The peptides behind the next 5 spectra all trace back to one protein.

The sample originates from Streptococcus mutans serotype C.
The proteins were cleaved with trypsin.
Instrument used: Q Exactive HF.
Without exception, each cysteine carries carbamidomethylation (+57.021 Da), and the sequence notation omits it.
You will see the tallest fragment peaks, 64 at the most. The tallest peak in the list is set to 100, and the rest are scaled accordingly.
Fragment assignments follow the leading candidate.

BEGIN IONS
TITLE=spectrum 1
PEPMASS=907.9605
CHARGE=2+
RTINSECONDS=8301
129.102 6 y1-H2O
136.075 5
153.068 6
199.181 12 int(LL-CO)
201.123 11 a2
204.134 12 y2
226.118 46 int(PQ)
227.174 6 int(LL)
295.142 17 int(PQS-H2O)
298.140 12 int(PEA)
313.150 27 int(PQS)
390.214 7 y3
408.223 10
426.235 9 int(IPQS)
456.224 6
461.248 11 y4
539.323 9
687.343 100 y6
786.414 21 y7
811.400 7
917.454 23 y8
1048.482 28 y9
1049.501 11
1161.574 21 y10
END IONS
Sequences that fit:
  DIPQSLLMMVPEAWGK	secure

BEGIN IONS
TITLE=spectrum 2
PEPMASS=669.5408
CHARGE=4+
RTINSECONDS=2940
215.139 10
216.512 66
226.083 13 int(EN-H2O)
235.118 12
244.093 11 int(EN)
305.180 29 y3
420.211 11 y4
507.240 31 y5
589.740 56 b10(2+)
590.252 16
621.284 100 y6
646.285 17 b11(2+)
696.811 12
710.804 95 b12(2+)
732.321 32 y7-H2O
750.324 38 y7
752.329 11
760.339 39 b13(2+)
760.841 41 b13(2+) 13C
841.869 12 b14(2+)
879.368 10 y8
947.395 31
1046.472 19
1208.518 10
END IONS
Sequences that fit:
  GAENWMHSHQIEVYNEENSDSAK	secure

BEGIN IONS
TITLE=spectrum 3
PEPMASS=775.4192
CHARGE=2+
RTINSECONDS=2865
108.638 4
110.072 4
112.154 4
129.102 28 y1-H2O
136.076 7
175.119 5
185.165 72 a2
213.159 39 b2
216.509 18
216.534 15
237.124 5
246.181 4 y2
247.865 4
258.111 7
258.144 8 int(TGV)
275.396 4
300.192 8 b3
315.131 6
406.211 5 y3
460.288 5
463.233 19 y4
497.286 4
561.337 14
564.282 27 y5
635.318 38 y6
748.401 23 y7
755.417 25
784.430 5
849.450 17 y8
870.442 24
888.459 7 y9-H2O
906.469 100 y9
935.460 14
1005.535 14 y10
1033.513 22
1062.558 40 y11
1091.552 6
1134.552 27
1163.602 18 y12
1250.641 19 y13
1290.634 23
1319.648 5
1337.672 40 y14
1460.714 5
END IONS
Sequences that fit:
  LVSSTGVGTIATGCVK	secure

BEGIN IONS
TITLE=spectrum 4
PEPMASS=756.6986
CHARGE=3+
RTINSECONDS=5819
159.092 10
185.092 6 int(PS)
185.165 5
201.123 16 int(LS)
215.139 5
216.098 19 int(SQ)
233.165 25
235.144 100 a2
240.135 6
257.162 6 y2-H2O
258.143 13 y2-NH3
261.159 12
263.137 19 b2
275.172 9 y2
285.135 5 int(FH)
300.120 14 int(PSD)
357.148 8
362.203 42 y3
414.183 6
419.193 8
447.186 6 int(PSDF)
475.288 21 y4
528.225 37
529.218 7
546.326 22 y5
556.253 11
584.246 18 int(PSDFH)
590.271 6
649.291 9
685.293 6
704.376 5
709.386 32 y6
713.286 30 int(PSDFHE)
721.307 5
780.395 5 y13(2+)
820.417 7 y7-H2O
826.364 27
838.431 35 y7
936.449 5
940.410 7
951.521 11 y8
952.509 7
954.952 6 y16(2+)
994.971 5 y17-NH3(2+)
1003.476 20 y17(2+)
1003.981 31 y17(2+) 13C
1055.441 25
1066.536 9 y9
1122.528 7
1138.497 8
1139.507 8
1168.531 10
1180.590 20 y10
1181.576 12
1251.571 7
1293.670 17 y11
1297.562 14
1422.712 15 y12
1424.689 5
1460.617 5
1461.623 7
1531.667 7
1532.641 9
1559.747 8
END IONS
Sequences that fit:
  VYPSDFHEINDIEYALSQK	secure

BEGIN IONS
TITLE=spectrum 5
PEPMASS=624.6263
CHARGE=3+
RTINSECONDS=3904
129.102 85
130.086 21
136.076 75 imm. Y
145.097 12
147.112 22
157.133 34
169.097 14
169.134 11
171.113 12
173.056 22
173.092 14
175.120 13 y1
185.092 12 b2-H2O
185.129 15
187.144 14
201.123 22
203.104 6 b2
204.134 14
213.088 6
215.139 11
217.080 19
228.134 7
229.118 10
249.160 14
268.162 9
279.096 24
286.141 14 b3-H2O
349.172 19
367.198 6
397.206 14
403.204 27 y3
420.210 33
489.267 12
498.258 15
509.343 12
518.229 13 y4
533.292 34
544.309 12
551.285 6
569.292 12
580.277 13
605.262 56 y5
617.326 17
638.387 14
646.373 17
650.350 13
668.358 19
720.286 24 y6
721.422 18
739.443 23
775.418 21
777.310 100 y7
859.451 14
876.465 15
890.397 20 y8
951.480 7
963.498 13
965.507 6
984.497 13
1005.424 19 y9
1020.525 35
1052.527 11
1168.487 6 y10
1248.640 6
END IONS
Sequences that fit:
  TTTLSTVYDLGDSDNNR	secure
Likely co-fragmented peptide: KLPAVETLGSTEIIASDK [z=3] - y1 (147.112), y3 (349.172), y4 (420.210), b5 (509.343), y5 (533.292), b6 (638.387), y6 (646.373), y7 (775.418), y8 (876.465), y9 (963.498), y10 (1020.525)

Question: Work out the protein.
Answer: Glutamate synthase large subunit (gltB, A0AAX1K0V6).